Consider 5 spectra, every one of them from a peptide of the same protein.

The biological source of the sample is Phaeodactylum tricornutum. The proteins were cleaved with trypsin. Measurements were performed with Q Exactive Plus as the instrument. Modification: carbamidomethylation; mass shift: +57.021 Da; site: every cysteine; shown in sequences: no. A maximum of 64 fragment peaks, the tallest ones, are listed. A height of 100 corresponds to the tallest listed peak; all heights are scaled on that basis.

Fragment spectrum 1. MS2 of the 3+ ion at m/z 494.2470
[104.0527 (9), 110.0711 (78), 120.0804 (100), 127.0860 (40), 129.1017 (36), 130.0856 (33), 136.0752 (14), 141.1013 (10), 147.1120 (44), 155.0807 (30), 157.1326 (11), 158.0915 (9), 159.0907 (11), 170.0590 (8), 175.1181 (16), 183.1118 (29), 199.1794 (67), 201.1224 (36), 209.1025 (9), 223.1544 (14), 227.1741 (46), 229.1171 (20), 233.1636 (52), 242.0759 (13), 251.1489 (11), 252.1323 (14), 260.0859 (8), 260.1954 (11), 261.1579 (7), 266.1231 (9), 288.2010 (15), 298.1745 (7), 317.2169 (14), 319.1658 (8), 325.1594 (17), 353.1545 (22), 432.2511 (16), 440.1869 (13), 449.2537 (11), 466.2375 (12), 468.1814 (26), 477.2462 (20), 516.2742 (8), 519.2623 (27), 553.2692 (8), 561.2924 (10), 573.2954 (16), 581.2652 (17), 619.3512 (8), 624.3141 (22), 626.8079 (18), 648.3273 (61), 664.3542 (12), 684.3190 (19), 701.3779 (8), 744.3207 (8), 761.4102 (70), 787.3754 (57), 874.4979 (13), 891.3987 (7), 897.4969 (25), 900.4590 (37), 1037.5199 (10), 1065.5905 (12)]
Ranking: {"LDSGAHIYFCGLK": "99%"}
Matched peaks:
[104.0527 (9) "unknown", 110.0711 (78) "immonium H", 120.0804 (100) "immonium F", 127.0860 (40) "unknown", 129.1017 (36) "y1-H2O", 130.0856 (33) "y1-NH3", 136.0752 (14) "immonium Y", 141.1013 (10) "unknown", 147.1120 (44) "y1", 155.0807 (30) "unknown", 157.1326 (11) "unknown", 158.0915 (9) "unknown", 159.0907 (11) "unknown", 170.0590 (8) "unknown", 175.1181 (16) "unknown", 183.1118 (29) "unknown", 199.1794 (67) "unknown", 201.1224 (36) "a2", 209.1025 (9) "unknown", 223.1544 (14) "unknown", 227.1741 (46) "unknown", 229.1171 (20) "b2", 233.1636 (52) "unknown", 242.0759 (13) "DSG-H2O internal", 251.1489 (11) "unknown", 252.1323 (14) "unknown", 260.0859 (8) "DSG internal", 260.1954 (11) "y2", 261.1579 (7) "unknown", 266.1231 (9) "GAH internal", 288.2010 (15) "unknown", 298.1745 (7) "unknown", 317.2169 (14) "y3", 319.1658 (8) "unknown", 325.1594 (17) "unknown", 353.1545 (22) "SGAH internal", 432.2511 (16) "unknown", 440.1869 (13) "unknown", 449.2537 (11) "unknown", 466.2375 (12) "unknown", 468.1814 (26) "unknown", 477.2462 (20) "y4", 516.2742 (8) "unknown", 519.2623 (27) "y8²⁺", 553.2692 (8) "a6", 561.2924 (10) "unknown", 573.2954 (16) "unknown", 581.2652 (17) "b6", 619.3512 (8) "unknown", 624.3141 (22) "y5", 626.8079 (18) "y11²⁺", 648.3273 (61) "unknown", 664.3542 (12) "unknown", 684.3190 (19) "y12²⁺", 701.3779 (8) "unknown", 744.3207 (8) "unknown", 761.4102 (70) "unknown", 787.3754 (57) "y6", 874.4979 (13) "unknown", 891.3987 (7) "unknown", 897.4969 (25) "unknown", 900.4590 (37) "y7", 1037.5199 (10) "y8", 1065.5905 (12) "unknown"]

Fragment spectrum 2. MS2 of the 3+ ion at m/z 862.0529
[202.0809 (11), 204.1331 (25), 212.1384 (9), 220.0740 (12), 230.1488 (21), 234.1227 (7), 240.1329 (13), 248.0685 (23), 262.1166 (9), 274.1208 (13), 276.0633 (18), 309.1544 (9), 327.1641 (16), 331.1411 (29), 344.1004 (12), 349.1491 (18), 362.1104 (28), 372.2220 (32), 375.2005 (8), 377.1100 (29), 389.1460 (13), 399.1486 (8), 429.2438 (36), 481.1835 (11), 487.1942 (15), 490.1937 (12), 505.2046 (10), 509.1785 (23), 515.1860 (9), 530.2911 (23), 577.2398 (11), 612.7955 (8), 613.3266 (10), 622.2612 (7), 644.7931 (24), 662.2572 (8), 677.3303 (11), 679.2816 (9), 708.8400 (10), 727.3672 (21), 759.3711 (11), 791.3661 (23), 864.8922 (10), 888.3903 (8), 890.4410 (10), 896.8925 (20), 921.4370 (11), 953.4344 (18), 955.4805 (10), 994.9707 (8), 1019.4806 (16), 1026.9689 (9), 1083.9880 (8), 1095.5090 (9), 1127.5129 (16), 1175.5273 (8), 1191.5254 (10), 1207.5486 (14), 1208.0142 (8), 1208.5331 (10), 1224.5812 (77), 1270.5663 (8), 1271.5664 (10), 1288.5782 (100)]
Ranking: {"GICSNFLCDTKPGDEVNM[+15.9949]TGPAGK": "99%"}
Matched peaks:
[202.0809 (11) "SN internal", 204.1331 (25) "y2", 212.1384 (9) "TK-H2O internal", 220.0740 (12) "CS-CO internal", 230.1488 (21) "TK internal", 234.1227 (7) "NF-CO internal", 240.1329 (13) "unknown", 248.0685 (23) "CS internal", 262.1166 (9) "NF internal", 274.1208 (13) "IC internal", 276.0633 (18) "CD internal", 309.1544 (9) "unknown", 327.1641 (16) "TGPA internal", 331.1411 (29) "b3", 344.1004 (12) "CSN-H2O internal", 349.1491 (18) "SNF internal", 362.1104 (28) "CSN internal", 372.2220 (32) "y4", 375.2005 (8) "NFL internal", 377.1100 (29) "CDT internal", 389.1460 (13) "LCD internal", 399.1486 (8) "PGDE internal", 429.2438 (36) "y5", 481.1835 (11) "unknown", 487.1942 (15) "unknown", 490.1937 (12) "LCDT internal", 505.2046 (10) "CDTK internal", 509.1785 (23) "CSNF internal", 515.1860 (9) "b5-NH3", 530.2911 (23) "y6", 577.2398 (11) "unknown", 612.7955 (8) "y13-CH4SO²⁺", 613.3266 (10) "y7-CH4SO", 622.2612 (7) "unknown", 644.7931 (24) "y13²⁺", 662.2572 (8) "b6-NH3", 677.3303 (11) "y7", 679.2816 (9) "b6", 708.8400 (10) "y14²⁺", 727.3672 (21) "y8-CH4SO", 759.3711 (11) "y15²⁺", 791.3661 (23) "y8", 864.8922 (10) "y17-CH4SO²⁺", 888.3903 (8) "b16-H2O²⁺", 890.4410 (10) "y9", 896.8925 (20) "y17²⁺", 921.4370 (11) "y18-CH4SO²⁺", 953.4344 (18) "y18²⁺", 955.4805 (10) "y10-CH4SO", 994.9707 (8) "y19-CH4SO²⁺", 1019.4806 (16) "y10", 1026.9689 (9) "y19²⁺", 1083.9880 (8) "y20²⁺", 1095.5090 (9) "y21-CH4SO²⁺", 1127.5129 (16) "y21²⁺", 1175.5273 (8) "unknown", 1191.5254 (10) "y12", 1207.5486 (14) "unknown", 1208.0142 (8) "unknown", 1208.5331 (10) "unknown", 1224.5812 (77) "y13-CH4SO", 1270.5663 (8) "y13-H2O", 1271.5664 (10) "y13-H2O M+1", 1288.5782 (100) "y13"]

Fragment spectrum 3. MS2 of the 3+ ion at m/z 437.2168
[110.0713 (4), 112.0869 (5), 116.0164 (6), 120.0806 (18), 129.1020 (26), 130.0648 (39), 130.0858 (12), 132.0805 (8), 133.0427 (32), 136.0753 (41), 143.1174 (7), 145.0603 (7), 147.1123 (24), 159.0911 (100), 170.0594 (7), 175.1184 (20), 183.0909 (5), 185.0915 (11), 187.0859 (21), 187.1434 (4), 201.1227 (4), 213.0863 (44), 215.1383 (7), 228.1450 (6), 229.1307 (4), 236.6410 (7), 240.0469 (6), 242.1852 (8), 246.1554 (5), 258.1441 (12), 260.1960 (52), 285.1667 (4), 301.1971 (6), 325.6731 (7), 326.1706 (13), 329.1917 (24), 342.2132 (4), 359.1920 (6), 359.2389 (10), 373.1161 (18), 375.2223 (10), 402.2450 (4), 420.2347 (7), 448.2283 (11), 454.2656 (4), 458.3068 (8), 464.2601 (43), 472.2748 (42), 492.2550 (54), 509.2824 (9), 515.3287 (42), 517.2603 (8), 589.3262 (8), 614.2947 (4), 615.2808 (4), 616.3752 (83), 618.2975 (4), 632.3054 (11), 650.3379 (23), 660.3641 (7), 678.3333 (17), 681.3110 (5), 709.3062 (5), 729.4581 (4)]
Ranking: {"RATYWCPDLK": "99%"}
Matched peaks:
[110.0713 (4) "unknown", 112.0869 (5) "immonium R-NH3", 116.0164 (6) "unknown", 120.0806 (18) "unknown", 129.1020 (26) "y1-H2O", 130.0648 (39) "unknown", 130.0858 (12) "y1-NH3", 132.0805 (8) "unknown", 133.0427 (32) "immonium C(cam)", 136.0753 (41) "immonium Y", 143.1174 (7) "unknown", 145.0603 (7) "unknown", 147.1123 (24) "y1", 159.0911 (100) "immonium W", 170.0594 (7) "unknown", 175.1184 (20) "unknown", 183.0909 (5) "unknown", 185.0915 (11) "unknown", 187.0859 (21) "unknown", 187.1434 (4) "unknown", 201.1227 (4) "unknown", 213.0863 (44) "unknown", 215.1383 (7) "unknown", 228.1450 (6) "b2", 229.1307 (4) "unknown", 236.6410 (7) "y4²⁺", 240.0469 (6) "unknown", 242.1852 (8) "y2-H2O", 246.1554 (5) "unknown", 258.1441 (12) "unknown", 260.1960 (52) "y2", 285.1667 (4) "unknown", 301.1971 (6) "a3", 325.6731 (7) "unknown", 326.1706 (13) "PDL internal", 329.1917 (24) "b3", 342.2132 (4) "unknown", 359.1920 (6) "unknown", 359.2389 (10) "unknown", 373.1161 (18) "CPD internal", 375.2223 (10) "y3", 402.2450 (4) "unknown", 420.2347 (7) "unknown", 448.2283 (11) "unknown", 454.2656 (4) "y4-H2O", 458.3068 (8) "unknown", 464.2601 (43) "a4", 472.2748 (42) "y4", 492.2550 (54) "b4", 509.2824 (9) "unknown", 515.3287 (42) "unknown", 517.2603 (8) "unknown", 589.3262 (8) "unknown", 614.2947 (4) "y5-H2O", 615.2808 (4) "y5-NH3", 616.3752 (83) "unknown", 618.2975 (4) "unknown", 632.3054 (11) "y5", 650.3379 (23) "a5", 660.3641 (7) "unknown", 678.3333 (17) "b5", 681.3110 (5) "unknown", 709.3062 (5) "unknown", 729.4581 (4) "unknown"]

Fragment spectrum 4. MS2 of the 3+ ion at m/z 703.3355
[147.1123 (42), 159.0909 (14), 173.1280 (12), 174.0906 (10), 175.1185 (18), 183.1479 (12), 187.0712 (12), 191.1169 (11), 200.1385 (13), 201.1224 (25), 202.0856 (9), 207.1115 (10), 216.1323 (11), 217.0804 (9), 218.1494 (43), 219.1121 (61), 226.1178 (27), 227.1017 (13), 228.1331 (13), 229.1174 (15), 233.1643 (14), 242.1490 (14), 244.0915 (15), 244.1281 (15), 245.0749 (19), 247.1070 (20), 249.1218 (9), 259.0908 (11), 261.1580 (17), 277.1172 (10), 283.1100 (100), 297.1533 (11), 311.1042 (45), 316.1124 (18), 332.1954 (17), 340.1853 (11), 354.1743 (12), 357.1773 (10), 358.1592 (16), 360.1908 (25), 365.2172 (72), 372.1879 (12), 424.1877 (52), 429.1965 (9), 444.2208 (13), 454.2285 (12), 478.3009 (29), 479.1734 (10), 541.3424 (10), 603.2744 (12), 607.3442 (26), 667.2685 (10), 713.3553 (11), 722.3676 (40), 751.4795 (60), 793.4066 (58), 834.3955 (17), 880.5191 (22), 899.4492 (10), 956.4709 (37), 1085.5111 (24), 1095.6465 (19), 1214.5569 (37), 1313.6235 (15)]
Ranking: {"M[+15.9949]YIQDKVEEYADEIFAK": "99%"}
Matched peaks:
[147.1123 (42) "y1", 159.0909 (14) "unknown", 173.1280 (12) "unknown", 174.0906 (10) "unknown", 175.1185 (18) "unknown", 183.1479 (12) "unknown", 187.0712 (12) "AD internal", 191.1169 (11) "FA-CO internal", 200.1385 (13) "y2-H2O", 201.1224 (25) "y2-NH3", 202.0856 (9) "unknown", 207.1115 (10) "unknown", 216.1323 (11) "DK-CO internal", 217.0804 (9) "DE-CO internal", 218.1494 (43) "y2", 219.1121 (61) "FA internal", 226.1178 (27) "unknown", 227.1017 (13) "unknown", 228.1331 (13) "unknown", 229.1174 (15) "VE internal", 233.1643 (14) "IF-CO internal", 242.1490 (14) "IQ internal", 244.0915 (15) "QD internal", 244.1281 (15) "DK internal", 245.0749 (19) "DE internal", 247.1070 (20) "b2-CH4SO", 249.1218 (9) "unknown", 259.0908 (11) "EE internal", 261.1580 (17) "IF internal", 277.1172 (10) "unknown", 283.1100 (100) "a2", 297.1533 (11) "unknown", 311.1042 (45) "b2", 316.1124 (18) "ADE internal", 332.1954 (17) "IFA internal", 340.1853 (11) "unknown", 354.1743 (12) "unknown", 357.1773 (10) "IQD internal", 358.1592 (16) "VEE internal", 360.1908 (25) "b3-CH4SO", 365.2172 (72) "y3", 372.1879 (12) "QDK internal", 424.1877 (52) "b3", 429.1965 (9) "ADEI internal", 444.2208 (13) "unknown", 454.2285 (12) "unknown", 478.3009 (29) "y4", 479.1734 (10) "EYAD internal", 541.3424 (10) "unknown", 603.2744 (12) "b5-CH4SO", 607.3442 (26) "y5", 667.2685 (10) "b5", 713.3553 (11) "unknown", 722.3676 (40) "y6", 751.4795 (60) "unknown", 793.4066 (58) "y7", 834.3955 (17) "y14-NH3²⁺", 880.5191 (22) "unknown", 899.4492 (10) "y15²⁺", 956.4709 (37) "y8", 1085.5111 (24) "y9", 1095.6465 (19) "unknown", 1214.5569 (37) "y10", 1313.6235 (15) "y11"]

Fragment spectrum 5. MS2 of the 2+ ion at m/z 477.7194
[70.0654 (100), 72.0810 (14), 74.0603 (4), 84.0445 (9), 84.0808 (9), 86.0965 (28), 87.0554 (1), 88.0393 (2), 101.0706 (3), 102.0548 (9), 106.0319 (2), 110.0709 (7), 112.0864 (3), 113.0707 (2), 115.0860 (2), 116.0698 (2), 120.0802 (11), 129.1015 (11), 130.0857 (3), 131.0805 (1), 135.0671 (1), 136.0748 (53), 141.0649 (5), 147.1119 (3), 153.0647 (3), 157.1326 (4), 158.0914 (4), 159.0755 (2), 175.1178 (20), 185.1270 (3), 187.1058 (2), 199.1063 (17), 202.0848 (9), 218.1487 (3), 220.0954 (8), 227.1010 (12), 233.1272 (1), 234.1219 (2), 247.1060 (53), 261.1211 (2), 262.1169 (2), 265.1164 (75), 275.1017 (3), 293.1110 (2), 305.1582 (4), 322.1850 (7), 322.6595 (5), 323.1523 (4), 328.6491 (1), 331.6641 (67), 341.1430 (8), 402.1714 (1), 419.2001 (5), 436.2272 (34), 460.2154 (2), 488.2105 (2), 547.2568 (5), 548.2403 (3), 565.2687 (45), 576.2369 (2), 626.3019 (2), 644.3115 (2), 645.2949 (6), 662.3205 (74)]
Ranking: {"EYPENFR": "99%"}
Matched peaks:
[70.0654 (100) "immonium P", 72.0810 (14) "unknown", 74.0603 (4) "unknown", 84.0445 (9) "immonium E-H2O", 84.0808 (9) "unknown", 86.0965 (28) "unknown", 87.0554 (1) "immonium N", 88.0393 (2) "unknown", 101.0706 (3) "unknown", 102.0548 (9) "a1", 106.0319 (2) "unknown", 110.0709 (7) "unknown", 112.0864 (3) "immonium R-NH3", 113.0707 (2) "unknown", 115.0860 (2) "unknown", 116.0698 (2) "unknown", 120.0802 (11) "immonium F", 129.1015 (11) "unknown", 130.0857 (3) "unknown", 131.0805 (1) "unknown", 135.0671 (1) "unknown", 136.0748 (53) "immonium Y", 141.0649 (5) "unknown", 147.1119 (3) "unknown", 153.0647 (3) "unknown", 157.1326 (4) "unknown", 158.0914 (4) "y1-NH3", 159.0755 (2) "unknown", 175.1178 (20) "y1", 185.1270 (3) "unknown", 187.1058 (2) "unknown", 199.1063 (17) "PE-CO internal", 202.0848 (9) "unknown", 218.1487 (3) "unknown", 220.0954 (8) "unknown", 227.1010 (12) "PE internal", 233.1272 (1) "YP-CO internal", 234.1219 (2) "NF-CO internal", 247.1060 (53) "unknown", 261.1211 (2) "YP internal", 262.1169 (2) "NF internal", 265.1164 (75) "a2", 275.1017 (3) "b2-H2O", 293.1110 (2) "b2", 305.1582 (4) "y2-NH3", 322.1850 (7) "y2", 322.6595 (5) "y5-H2O²⁺", 323.1523 (4) "y5-NH3²⁺", 328.6491 (1) "unknown", 331.6641 (67) "y5²⁺", 341.1430 (8) "PEN internal", 402.1714 (1) "unknown", 419.2001 (5) "y3-NH3", 436.2272 (34) "y3", 460.2154 (2) "unknown", 488.2105 (2) "PENF internal", 547.2568 (5) "y4-H2O", 548.2403 (3) "y4-NH3", 565.2687 (45) "y4", 576.2369 (2) "unknown", 626.3019 (2) "unknown", 644.3115 (2) "y5-H2O", 645.2949 (6) "y5-NH3", 662.3205 (74) "y5"]

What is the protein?
ferredoxin--NADP(+) reductase (PHATRDRAFT_23717, B7GCT8).

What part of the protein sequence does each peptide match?
RATYWCPDLK (138-147), GICSNFLCDTKPGDEVNMTGPAGK (155-178), EYPENFR (249-255), MYIQDKVEEYADEIFAK (272-288), LDSGAHIYFCGLK (289-301).

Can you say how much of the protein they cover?
Covered residues: 71/340 (21%).